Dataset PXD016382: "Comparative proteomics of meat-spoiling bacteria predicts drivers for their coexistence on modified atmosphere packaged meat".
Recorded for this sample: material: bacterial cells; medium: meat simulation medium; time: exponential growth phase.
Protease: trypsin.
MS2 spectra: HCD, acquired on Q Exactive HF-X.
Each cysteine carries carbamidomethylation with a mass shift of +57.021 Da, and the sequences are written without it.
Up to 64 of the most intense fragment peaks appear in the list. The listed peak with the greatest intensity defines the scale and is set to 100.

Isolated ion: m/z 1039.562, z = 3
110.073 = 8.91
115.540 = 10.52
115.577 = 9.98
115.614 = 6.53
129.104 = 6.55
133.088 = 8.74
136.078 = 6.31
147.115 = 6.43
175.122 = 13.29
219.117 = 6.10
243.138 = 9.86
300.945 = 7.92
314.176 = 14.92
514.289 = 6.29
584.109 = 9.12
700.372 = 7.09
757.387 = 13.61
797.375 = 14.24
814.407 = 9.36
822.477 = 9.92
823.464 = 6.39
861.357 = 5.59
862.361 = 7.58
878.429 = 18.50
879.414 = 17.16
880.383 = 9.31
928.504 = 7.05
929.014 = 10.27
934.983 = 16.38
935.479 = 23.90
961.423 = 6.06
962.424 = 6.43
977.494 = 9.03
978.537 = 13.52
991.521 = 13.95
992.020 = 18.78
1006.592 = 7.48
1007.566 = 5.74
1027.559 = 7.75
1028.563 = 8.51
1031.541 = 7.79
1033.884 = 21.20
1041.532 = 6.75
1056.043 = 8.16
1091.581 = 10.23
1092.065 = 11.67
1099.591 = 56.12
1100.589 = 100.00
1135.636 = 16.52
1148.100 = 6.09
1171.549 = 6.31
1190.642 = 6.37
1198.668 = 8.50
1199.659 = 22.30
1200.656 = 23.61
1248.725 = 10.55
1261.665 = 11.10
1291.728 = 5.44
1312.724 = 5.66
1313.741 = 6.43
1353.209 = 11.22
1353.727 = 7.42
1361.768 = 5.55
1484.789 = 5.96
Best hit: RIEAVTSQAAYAHDNQLIEALSTTATTLK
How sure: 0.90
Competing matches: none
Modified residues: none
Matched intensity: 39%
Cleavages seen: 12 of 28
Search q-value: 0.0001
Protein: Alanine--tRNA ligase (alaS, A0A1D2KAI1)
Measured neutral mass: 3115.664 Da
Residues whose order the peaks leave open: R1-A10, H13-D14, S22-L28
Peak assignments: imm(H) = 110.073, y1-H2O = 129.104, imm(Y) = 136.078, y1 = 147.115, internal-IEA = 314.176, b10^2 = 514.289, b14^2 = 757.387, b15^2 = 814.407, y8 = 822.477, b16^2 = 878.429, y17^2 = 928.504, y17^2+i = 929.014, b17^2 = 934.983, b17^2+i = 935.479, b18^2 = 991.521, b18^2+i = 992.020, y10 = 1006.592, b10 = 1027.559, b10+i = 1028.563, p-NH3^3 = 1033.884, b19^2 = 1056.043, b20^2 = 1091.581, y11 = 1135.636, b21^2 = 1148.100, b11 = 1190.642, y12 = 1248.725, b12 = 1261.665